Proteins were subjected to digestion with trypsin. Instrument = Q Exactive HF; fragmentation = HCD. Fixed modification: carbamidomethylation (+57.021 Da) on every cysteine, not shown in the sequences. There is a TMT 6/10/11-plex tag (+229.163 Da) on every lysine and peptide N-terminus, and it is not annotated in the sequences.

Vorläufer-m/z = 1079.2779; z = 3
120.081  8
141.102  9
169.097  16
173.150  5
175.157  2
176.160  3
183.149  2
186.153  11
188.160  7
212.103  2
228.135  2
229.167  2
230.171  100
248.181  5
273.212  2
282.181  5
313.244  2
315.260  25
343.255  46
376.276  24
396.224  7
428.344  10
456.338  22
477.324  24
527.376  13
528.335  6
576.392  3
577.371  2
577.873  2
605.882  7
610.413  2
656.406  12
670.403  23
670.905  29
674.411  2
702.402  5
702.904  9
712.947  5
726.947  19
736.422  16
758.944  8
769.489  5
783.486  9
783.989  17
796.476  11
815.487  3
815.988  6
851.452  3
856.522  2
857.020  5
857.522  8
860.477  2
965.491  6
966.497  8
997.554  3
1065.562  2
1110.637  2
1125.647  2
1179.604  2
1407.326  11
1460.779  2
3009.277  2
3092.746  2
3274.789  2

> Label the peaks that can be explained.
imm F (120.081); tag ion (230.171); int PAI (282.181); a1 (315.260); b1 (343.255); y1 (376.276); int PAIN (396.224); a2 (428.344); b2 (456.338); y2 (477.324); b3 (527.376); y3 (576.392); b4-CH4SO (610.413); b4-H2O (656.406); b4 (674.411); b9 2+ (702.402); y4 (736.422); b10 2+ (758.944); b6-CH4SO (796.476); b11 2+ (815.487); y5 (851.452); b6 (860.477); y6 (965.491)

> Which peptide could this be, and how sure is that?
1. LIAM(ox)ADKGELLFPAINVNDCVTK: very strong

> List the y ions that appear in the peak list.
y1, y2, y3, y4, y5 and y6.

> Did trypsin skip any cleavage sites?
The enzyme failed to cut after K7, giving a count of 1.